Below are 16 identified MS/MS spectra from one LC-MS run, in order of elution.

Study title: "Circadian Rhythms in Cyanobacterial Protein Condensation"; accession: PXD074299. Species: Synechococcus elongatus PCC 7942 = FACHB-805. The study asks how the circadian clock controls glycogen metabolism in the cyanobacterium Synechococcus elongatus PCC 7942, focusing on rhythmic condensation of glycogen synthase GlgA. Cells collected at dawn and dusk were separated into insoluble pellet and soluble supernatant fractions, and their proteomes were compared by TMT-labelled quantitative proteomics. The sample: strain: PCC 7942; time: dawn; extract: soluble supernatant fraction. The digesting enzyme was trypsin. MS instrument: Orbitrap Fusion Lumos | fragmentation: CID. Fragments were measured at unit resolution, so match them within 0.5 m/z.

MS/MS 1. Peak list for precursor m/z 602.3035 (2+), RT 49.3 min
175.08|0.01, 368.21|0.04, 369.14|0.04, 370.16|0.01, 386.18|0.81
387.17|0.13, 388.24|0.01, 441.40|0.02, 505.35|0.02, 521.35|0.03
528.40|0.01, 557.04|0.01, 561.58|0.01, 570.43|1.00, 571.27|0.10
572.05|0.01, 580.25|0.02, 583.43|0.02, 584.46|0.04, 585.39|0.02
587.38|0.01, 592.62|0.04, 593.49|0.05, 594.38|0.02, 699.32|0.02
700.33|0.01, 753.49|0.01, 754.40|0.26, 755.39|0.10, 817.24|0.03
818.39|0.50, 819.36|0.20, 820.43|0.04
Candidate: [TMT6plex]-M[Oxidation]QPTDPNR (confidence 90%)
Formula: C46[13C]4H83N14[15N]O17S
Calculated monoisotopic mass: 1202.5917 Da
Species: Synechococcus elongatus
Assigned peaks: y3-H2O+ 368.21 | y3+ 386.18 | y3+ iso1 387.17 | precursor-H2O++ 593.49 | b5+ 818.39 | b5+ iso1 819.36

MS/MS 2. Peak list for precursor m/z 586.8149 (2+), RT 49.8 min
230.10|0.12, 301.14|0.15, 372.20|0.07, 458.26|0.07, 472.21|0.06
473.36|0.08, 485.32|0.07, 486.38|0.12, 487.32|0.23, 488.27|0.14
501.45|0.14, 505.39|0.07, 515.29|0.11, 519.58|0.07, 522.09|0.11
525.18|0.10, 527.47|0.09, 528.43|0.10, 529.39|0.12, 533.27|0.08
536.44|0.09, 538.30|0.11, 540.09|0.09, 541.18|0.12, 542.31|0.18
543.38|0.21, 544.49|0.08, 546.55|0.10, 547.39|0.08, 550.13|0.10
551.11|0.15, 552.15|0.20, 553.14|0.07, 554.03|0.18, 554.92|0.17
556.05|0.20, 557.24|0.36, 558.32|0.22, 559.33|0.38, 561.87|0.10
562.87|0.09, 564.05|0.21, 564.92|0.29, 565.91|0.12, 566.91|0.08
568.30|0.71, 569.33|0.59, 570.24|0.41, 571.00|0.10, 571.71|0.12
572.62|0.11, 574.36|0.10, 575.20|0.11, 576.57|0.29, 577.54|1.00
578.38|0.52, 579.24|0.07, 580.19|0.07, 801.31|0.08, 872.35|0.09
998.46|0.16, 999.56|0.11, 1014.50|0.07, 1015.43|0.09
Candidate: [TMT6plex]-AANAPQTDR (confidence 99%)
Formula: C45[13C]4H82N15[15N]O17
Calculated monoisotopic mass: 1171.6148 Da
Assigned peaks: b1+ 301.14 | b2+ 372.20 | a3+ 458.26 | b3+ 486.38 | b4+ 557.24 | precursor-H2O++ 577.54 | y7+ 801.31 | y8+ 872.35 | b8+ 998.46 | b8+ iso1 999.56

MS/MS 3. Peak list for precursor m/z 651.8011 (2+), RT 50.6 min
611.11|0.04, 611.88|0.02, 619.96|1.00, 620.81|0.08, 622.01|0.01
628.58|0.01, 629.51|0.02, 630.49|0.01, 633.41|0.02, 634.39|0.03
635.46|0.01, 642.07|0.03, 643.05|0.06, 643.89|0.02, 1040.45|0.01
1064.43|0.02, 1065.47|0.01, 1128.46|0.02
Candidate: [TMT6plex]-NNM[Oxidation]SAYSDR (confidence 90%)
Formula: C49[13C]4H84N15[15N]O20S
Calculated monoisotopic mass: 1301.5873 Da
Species: Synechococcus elongatus
Assigned peaks: y5+ 611.11 | precursor-H2O++ 643.05 | b8+ 1128.46

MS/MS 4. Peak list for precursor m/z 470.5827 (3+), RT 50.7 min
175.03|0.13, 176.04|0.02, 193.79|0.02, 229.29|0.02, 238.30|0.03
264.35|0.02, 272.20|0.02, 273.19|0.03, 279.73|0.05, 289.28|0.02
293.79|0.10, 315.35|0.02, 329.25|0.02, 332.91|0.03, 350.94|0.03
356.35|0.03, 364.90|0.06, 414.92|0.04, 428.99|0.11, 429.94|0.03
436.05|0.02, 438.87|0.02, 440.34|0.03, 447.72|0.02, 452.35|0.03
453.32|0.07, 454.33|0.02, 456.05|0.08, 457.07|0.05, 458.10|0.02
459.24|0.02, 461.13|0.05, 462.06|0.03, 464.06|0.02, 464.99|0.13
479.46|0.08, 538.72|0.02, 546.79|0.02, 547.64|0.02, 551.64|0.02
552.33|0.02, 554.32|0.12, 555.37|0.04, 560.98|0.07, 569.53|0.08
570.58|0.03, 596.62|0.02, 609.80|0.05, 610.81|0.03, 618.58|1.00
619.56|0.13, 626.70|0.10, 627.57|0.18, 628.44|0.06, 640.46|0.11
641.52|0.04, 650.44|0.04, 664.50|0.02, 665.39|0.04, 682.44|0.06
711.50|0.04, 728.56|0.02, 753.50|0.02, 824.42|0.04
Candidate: [TMT6plex]-RAEAAQTYDR (confidence 99%)
Formula: C56[13C]4H97N18[15N]O20
Calculated monoisotopic mass: 1408.7262 Da
Species: Synechococcus elongatus
Assigned peaks: y1+ 175.03 | b3++ 293.79 | b5++ 364.90 | b6++ 428.99 | b2-NH3+ 440.34 | y3+ 453.32 | y3+ iso1 454.33 | precursor-H2O+++ 464.99 | b7++ 479.46 | y4+ 554.32 | y4+ iso1 555.37 | b8++ 560.98 | b3-NH3+ 569.53 | b3-NH3+ iso1 570.58 | b9++ 618.58 | b4-NH3+ 640.46 | b4-NH3+ iso1 641.52 | y5+ 682.44 | y7+ 824.42

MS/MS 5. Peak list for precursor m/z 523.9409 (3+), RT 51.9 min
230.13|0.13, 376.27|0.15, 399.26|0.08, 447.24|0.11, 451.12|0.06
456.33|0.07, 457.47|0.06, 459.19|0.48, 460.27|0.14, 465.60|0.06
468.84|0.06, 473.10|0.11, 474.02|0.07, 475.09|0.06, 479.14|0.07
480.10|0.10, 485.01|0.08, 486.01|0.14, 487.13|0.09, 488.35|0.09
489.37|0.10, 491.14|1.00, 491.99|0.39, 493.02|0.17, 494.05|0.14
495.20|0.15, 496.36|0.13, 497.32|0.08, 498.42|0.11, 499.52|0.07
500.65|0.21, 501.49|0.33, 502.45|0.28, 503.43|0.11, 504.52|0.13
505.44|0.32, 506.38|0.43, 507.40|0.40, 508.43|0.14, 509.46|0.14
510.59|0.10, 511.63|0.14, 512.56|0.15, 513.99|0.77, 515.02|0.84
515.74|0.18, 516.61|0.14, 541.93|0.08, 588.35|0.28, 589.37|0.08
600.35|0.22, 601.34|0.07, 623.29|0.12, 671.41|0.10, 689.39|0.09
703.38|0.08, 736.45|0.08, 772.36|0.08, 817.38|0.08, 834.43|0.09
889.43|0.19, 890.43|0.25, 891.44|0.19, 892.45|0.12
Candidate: [TMT6plex]-ANNAYAISHSHR (confidence 90%)
Formula: C64[13C]4H105N22[15N]O20
Calculated monoisotopic mass: 1568.8011 Da
Species: Synechococcus elongatus
Assigned peaks: y3+ 399.26 | y8++ 486.01 | a3+ 501.49 | b4+ 600.35 | b4+ iso1 601.34 | y5+ 623.29 | y6+ 736.45 | b6-NH3+ 817.38 | b6+ 834.43

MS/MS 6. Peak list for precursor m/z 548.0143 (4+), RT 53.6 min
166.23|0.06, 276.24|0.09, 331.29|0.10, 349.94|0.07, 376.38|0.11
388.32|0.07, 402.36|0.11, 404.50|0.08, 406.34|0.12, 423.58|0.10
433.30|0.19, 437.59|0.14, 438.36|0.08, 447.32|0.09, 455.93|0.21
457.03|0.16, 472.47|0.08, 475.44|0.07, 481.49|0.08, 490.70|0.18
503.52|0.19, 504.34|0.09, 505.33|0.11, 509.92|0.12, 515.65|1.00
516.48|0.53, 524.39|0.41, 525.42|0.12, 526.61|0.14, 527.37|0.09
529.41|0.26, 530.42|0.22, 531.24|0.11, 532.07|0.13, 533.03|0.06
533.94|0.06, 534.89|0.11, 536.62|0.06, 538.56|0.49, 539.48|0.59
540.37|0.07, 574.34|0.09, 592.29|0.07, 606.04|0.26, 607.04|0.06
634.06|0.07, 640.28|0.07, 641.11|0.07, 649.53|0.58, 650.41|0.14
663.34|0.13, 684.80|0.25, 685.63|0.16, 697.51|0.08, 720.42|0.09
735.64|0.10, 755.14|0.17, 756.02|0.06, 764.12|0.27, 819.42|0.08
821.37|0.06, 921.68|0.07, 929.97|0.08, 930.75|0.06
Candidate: [TMT6plex]-C[Carbamidomethyl]DSAGTASYHVGNPPDRR (confidence 99%)
Formula: C87[13C]4H142N29[15N]O31S
Calculated monoisotopic mass: 2188.0283 Da
Assigned peaks: y2++ 166.23 | y2+ 331.29 | y9+++ 349.94 | y10+++ 404.50 | y7++ 406.34 | y8++ 455.93 | b2+ 505.33 | y14+++ 509.92 | y9++ 524.39 | b3-H2O+ 574.34 | b3+ 592.29 | y10++ 606.04 | y11++ 649.53 | b4+ 663.34 | y12++ 684.80 | b5+ 720.42 | y13++ 735.64 | y14++ 764.12 | b6+ 821.37 | b16++ 929.97

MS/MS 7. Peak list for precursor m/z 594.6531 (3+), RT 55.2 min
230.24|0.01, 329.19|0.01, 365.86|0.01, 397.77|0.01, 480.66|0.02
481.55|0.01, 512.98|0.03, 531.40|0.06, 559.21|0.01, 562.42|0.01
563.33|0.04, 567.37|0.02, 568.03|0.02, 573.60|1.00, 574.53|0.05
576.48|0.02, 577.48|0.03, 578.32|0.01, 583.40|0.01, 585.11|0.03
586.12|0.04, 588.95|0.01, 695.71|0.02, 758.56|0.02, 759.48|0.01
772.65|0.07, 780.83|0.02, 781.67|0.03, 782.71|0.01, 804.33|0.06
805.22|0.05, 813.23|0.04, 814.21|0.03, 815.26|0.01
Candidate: [TMT6plex]-VGAATETEM[Oxidation]K[TMT6plex]DR (confidence 90%)
Formula: C68[13C]8H130N18[15N]2O26S
Calculated monoisotopic mass: 1780.9395 Da
Assigned peaks: y6++ 512.98 | y7++ 577.48 | b6+ 758.56 | b6+ iso1 759.48 | b11++ 804.33

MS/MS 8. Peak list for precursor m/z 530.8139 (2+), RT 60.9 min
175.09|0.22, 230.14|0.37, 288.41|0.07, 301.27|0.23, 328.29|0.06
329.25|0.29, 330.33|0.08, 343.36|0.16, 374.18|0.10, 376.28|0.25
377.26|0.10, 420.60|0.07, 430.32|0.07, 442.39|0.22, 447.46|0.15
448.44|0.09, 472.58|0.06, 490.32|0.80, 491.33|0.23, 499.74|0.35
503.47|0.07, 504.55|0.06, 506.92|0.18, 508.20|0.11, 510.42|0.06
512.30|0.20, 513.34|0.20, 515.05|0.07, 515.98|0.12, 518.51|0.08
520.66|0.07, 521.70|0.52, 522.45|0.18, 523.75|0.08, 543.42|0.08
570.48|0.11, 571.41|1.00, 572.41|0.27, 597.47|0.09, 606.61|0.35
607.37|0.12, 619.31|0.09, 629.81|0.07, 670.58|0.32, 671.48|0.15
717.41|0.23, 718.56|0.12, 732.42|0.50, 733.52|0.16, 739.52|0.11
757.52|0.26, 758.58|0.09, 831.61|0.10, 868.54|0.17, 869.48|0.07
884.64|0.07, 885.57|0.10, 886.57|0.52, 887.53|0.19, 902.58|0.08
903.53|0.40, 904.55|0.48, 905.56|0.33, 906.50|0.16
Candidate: [TMT6plex]-VIEVSER (confidence 99%)
Formula: C43[13C]4H82N11[15N]O15
Calculated monoisotopic mass: 1059.6127 Da
Assigned peaks: y1+ 175.09 | a1+ 301.27 | b1+ 329.25 | y3-NH3+ 374.18 | b2+ 442.39 | y4+ 490.32 | y4+ iso1 491.33 | precursor-H2O++ 521.70 | a3+ 543.42 | b3+ 571.41 | b3+ iso1 572.41 | y5+ 619.31 | b4+ 670.58 | b4+ iso1 671.48 | y6+ 732.42 | y6+ iso1 733.52 | b5-H2O+ 739.52 | b5+ 757.52 | b5+ iso1 758.58 | b6-H2O+ 868.54 | b6-H2O+ iso1 869.48 | b6+ 886.57 | b6+ iso1 887.53

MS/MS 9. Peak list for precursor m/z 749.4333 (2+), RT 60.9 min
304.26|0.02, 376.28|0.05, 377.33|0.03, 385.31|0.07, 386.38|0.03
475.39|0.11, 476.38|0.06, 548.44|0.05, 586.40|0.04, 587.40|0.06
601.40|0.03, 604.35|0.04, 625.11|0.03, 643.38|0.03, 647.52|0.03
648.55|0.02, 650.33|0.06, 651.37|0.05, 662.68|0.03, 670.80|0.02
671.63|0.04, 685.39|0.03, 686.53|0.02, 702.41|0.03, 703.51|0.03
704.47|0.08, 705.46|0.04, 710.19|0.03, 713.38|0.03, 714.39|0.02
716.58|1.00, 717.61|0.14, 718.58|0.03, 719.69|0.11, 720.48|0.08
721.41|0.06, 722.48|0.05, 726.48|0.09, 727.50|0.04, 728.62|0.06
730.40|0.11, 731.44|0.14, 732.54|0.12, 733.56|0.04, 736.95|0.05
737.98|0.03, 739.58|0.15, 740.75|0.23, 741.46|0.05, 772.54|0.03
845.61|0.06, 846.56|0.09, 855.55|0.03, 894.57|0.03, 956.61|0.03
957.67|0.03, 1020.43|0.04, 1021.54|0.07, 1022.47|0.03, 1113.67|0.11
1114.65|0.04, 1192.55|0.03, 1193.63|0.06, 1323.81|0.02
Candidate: [TMT6plex]-RQEELVEPLR (confidence 90%)
Formula: C62[13C]4H113N18[15N]O20
Calculated monoisotopic mass: 1496.8514 Da
Species: Synechococcus elongatus
Assigned peaks: y3+ 385.31 | b3+ 643.38 | y6+ 726.48 | y6+ iso1 727.50 | precursor-H2O++ 740.75 | b4+ 772.54 | y7+ 855.55 | a6+ 956.61 | b7+ 1113.67 | b7+ iso1 1114.65 | b8-H2O+ 1192.55 | b8-NH3+ 1193.63 | b9+ 1323.81

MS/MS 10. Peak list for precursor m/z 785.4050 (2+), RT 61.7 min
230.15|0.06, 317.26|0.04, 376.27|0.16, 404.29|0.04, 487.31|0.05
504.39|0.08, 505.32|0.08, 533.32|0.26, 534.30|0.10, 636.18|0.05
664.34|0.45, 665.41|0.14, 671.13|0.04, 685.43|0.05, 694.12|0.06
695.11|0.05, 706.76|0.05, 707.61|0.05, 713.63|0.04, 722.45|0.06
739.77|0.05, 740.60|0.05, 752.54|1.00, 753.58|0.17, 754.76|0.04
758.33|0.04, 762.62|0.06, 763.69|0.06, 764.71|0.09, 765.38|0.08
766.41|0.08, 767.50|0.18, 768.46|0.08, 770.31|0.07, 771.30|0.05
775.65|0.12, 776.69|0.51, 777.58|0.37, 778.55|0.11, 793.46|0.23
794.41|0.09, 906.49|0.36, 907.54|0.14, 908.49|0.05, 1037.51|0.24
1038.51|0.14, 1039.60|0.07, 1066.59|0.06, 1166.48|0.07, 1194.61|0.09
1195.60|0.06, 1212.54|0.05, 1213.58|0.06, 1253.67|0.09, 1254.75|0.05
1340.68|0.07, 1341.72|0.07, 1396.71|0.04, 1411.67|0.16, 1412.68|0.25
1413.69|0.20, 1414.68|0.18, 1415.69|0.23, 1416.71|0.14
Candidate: [TMT6plex]-SSEMELC[Carbamidomethyl]QK[TMT6plex] (confidence 99%)
Formula: C59[13C]8H114N14[15N]2O22S2
Calculated monoisotopic mass: 1568.7944 Da
Species: Synechococcus elongatus
Assigned peaks: b1+ 317.26 | y1+ or a2+ 376.27 | b2+ 404.29 | y2-NH3+ 487.31 | y2+ 504.39 | b3+ 533.32 | b3+ iso1 534.30 | b4+ or y3+ 664.34 | a5+ 765.38 | precursor-H2O++ 776.69 | b5+ 793.46 | b5+ iso1 794.41 | y5+ 906.49 | y5+ iso1 907.54 | y6+ 1037.51 | y6+ iso1 1038.51 | b7+ 1066.59 | b8+ 1194.61 | b8+ iso1 1195.60 | y8+ 1253.67 | y8+ iso1 1254.75

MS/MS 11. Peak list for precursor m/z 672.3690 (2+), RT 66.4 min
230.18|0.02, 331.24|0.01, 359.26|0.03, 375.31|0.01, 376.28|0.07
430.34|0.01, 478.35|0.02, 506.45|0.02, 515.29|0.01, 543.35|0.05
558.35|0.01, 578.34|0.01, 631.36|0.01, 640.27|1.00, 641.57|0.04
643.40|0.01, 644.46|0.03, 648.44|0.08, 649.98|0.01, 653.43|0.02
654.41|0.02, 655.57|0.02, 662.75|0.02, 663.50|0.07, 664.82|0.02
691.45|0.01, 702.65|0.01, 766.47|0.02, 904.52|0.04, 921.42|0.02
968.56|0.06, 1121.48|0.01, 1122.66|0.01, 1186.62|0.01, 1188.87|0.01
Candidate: [TMT6plex]-EFM[Oxidation]ISDK[TMT6plex] (confidence 90%)
Formula: C54[13C]8H100N10[15N]2O18S
Calculated monoisotopic mass: 1342.7208 Da
Species: Synechococcus elongatus
Assigned peaks: y1+ 376.28 | a2+ 478.35 | b2+ 506.45 | y3+ 578.34 | precursor-H2O++ 663.50 | b4+ 766.47

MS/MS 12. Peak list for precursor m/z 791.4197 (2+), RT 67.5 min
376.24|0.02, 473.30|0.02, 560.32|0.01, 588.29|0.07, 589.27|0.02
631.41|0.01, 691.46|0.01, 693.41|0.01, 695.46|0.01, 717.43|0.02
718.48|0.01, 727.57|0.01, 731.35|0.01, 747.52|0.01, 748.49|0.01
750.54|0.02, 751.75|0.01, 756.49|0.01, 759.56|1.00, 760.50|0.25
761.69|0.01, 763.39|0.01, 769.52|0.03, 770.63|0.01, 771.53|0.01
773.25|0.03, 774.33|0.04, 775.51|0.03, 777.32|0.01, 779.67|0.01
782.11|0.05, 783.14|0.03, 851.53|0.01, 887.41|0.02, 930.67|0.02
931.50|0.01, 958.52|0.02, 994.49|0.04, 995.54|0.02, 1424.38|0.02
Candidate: [TMT6plex]-GWDEGIATM[Oxidation]K[TMT6plex] (confidence 90%)
Formula: C64[13C]8H114N14[15N]2O21S
Calculated monoisotopic mass: 1580.8274 Da
Species: Synechococcus elongatus
Assigned peaks: y1+ 376.24 | b3+ 588.29 | b3+ iso1 589.27 | b5+ 774.33 | b5+ iso1 775.51 | b6+ 887.41 | y7+ 994.49 | y7+ iso1 995.54

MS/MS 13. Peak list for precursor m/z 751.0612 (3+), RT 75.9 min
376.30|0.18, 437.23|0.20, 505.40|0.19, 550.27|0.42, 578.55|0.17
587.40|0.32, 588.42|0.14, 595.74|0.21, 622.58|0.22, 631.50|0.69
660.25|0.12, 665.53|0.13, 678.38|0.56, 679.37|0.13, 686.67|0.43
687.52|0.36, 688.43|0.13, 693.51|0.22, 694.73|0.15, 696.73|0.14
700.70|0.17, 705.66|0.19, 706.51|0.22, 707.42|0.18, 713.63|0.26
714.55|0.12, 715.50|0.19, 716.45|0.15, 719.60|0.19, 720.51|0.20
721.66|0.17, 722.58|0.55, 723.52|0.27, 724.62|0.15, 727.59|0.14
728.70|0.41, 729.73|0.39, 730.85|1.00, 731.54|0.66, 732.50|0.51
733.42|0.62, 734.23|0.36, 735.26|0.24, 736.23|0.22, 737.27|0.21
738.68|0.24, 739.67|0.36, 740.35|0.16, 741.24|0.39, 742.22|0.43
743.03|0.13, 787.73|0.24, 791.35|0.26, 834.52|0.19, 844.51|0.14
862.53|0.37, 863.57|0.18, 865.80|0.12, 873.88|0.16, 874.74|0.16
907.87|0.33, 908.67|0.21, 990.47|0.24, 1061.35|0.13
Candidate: [TMT6plex]-ISASVFGANNAQALQLM[Oxidation]DR (confidence 99%)
Formula: C93[13C]4H160N27[15N]O31S
Calculated monoisotopic mass: 2250.1630 Da
Species: Synechococcus elongatus
Assigned peaks: y3+ 437.23 | y4+ 550.27 | b11++ 631.50 | y5+ 678.38 | y5+ iso1 679.37 | b12-H2O++ 686.67 | b13++ 730.85 | b14++ 787.73 | y6+ 791.35 | b6+ 834.52 | y7+ 862.53 | y7+ iso1 863.57 | b16++ 907.87 | y8+ 990.47

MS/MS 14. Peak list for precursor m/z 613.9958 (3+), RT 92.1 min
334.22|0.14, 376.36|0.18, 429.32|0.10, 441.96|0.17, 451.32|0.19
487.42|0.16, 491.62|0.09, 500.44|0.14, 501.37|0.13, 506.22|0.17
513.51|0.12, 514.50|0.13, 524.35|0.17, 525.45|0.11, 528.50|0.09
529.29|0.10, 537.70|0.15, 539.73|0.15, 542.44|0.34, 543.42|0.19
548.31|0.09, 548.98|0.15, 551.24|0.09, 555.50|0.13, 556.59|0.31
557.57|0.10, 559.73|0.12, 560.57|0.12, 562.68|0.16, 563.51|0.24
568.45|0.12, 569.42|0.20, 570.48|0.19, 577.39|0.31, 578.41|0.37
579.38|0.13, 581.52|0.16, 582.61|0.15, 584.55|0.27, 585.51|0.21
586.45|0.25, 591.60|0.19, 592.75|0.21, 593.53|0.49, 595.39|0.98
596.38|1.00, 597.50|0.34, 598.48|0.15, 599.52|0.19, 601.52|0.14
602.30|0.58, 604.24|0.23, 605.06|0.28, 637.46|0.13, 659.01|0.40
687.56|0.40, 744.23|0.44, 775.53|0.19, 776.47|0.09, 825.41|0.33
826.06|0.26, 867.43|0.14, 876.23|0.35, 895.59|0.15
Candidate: [TMT6plex]-QALASC[Carbamidomethyl]LTELGLYTA (confidence 90%)
Formula: C78[13C]4H135N18[15N]O26S
Calculated monoisotopic mass: 1838.9651 Da
Species: Synechococcus elongatus
Assigned peaks: b2+ 429.32 | b7++ 487.42 | y5+ or b3-H2O+ 524.35 | b3+ 542.44 | b9-H2O++ 593.53 | b4-H2O+ 595.39 | b9++ 602.30 | y6+ 637.46 | b10++ 659.01 | b11++ 687.56 | b12++ 744.23 | b13++ 825.41 | y8+ 867.43 | b14++ 876.23

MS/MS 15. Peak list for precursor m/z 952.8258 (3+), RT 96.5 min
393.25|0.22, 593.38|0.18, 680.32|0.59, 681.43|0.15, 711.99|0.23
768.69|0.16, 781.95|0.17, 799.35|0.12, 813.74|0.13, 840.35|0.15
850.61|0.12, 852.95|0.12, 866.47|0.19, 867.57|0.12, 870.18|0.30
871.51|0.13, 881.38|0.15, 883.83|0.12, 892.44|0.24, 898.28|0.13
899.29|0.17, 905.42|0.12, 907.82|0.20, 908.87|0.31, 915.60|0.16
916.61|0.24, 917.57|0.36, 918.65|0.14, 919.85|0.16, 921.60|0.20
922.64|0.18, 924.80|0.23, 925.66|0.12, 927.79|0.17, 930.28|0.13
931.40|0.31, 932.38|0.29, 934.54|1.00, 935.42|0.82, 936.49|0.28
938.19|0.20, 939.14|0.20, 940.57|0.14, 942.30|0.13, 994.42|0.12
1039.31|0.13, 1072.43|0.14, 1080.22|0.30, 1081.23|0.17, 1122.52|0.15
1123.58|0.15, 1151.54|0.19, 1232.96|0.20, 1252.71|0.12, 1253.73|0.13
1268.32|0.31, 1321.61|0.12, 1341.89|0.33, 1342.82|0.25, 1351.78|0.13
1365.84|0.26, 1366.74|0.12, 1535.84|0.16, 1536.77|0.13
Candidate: [TMT6plex]-YSISELSGWLGIAQQQSVSEAAFR (confidence 90%)
Formula: C125[13C]4H199N32[15N]O40
Calculated monoisotopic mass: 2855.4657 Da
Assigned peaks: y3+ or b1+ 393.25 | b3+ or y5+ 593.38 | y6+ 680.32 | y6+ iso1 681.43 | b12++ 768.69 | y8+ 866.47 | y8+ iso1 867.57 | y17-H2O++ 915.60 | y17++ 924.80 | y9+ 994.42 | b18-H2O++ or y20-H2O++ 1080.22 | y10+ 1122.52 | b19-H2O++ or y21-H2O++ 1123.58 | y23++ or b21++ 1232.96 | b9+ 1252.71 | b22++ 1268.32 | y12+ 1321.61 | b23++ 1341.89 | b10+ 1365.84 | b10+ iso1 1366.74 | b12+ 1535.84 | b12+ iso1 1536.77

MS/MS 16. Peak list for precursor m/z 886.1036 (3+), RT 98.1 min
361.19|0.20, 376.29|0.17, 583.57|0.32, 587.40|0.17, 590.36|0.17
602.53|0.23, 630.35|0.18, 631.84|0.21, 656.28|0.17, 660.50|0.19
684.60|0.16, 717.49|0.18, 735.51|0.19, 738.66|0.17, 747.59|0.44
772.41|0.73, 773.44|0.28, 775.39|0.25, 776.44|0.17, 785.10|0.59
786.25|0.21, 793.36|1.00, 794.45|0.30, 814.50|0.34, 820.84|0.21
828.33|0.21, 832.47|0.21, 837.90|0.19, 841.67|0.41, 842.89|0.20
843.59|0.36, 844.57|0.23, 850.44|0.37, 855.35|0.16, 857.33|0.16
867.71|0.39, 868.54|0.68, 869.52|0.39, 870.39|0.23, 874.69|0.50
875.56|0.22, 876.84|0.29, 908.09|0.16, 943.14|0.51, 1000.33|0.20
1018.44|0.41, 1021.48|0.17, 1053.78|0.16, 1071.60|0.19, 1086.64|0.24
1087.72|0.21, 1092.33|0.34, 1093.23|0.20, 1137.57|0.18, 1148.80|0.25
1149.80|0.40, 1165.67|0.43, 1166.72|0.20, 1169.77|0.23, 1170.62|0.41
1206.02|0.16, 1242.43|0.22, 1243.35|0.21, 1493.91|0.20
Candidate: [TMT6plex]-M[Oxidation]NVGQVFEC[Carbamidomethyl]M[Oxidation]LGWAGQLLDAR (confidence 90%)
Formula: C112[13C]4H183N30[15N]O34S3
Calculated monoisotopic mass: 2655.2810 Da
Assigned peaks: y3+ 361.19 | y5+ 587.40 | b3+ 590.36 | b4-NH3+ 630.35 | y7+ 772.41 | y7+ iso1 773.44 | b5+ 775.39 | b12++ 814.50 | y8+ 843.59 | y8+ iso1 844.57 | b6+ 874.69 | b6+ iso1 875.56 | b14++ 943.14 | b7+ 1021.48 | y10+ 1086.64 | y10+ iso1 1087.72 | b17++ 1092.33 | b18++ 1148.80 | b19++ 1206.02